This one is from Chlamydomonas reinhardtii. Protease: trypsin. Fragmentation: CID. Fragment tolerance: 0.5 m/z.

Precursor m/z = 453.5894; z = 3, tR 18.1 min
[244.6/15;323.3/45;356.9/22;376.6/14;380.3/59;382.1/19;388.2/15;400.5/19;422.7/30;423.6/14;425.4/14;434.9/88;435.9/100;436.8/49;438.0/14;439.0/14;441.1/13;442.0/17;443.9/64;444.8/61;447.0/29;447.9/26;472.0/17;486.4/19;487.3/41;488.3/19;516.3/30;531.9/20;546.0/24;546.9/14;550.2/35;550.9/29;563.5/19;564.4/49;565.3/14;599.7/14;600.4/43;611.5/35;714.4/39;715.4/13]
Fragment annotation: 380.3 (b6++); 323.3 (b5++); 600.4 (y5); 487.3 (y4); 714.4 (y6); 611.5 (y10++); 550.2 (b9++); 516.3 (b4); 422.7 (y7++); 486.4 (b8++); 388.2 (y3); 715.4 (y6 M+1)
Top hit: HLQHENIVQIK
How sure: 99%
Modifications: none; Chemical formula: C60H99N19O17; Bonds covered: 7 of 10; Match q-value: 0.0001; Taxon: Chlamydomonas reinhardtii; Neutral mass: 1357.746 Da; Order not shown by the fragments: L2-H4, I10-K11